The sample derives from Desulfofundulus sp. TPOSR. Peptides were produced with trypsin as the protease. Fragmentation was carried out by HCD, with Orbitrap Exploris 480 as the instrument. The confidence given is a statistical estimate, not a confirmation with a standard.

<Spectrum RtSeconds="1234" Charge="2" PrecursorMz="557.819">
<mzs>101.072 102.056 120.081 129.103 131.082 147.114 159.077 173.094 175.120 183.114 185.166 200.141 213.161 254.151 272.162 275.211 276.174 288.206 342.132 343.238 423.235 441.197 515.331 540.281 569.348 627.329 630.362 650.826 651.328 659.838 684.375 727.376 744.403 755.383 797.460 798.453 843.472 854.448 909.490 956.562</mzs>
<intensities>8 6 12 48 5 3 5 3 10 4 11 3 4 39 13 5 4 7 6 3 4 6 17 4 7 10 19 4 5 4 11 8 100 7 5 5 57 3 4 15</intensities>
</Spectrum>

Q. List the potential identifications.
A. GTLVNDQVLR
Certainty: 99%

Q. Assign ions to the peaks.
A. 101.072 (immonium Q), 131.082 (a2), 159.077 (b2), 175.120 (y1), 185.166 (internal LV-CO), 213.161 (internal LV), 254.151 (b3-H2O), 272.162 (b3), 288.206 (y2), 515.331 (y4), 630.362 (y5), 727.376 (y6-NH3), 744.403 (y6), 843.472 (y7), 956.562 (y8)

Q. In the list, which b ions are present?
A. b2 and b3.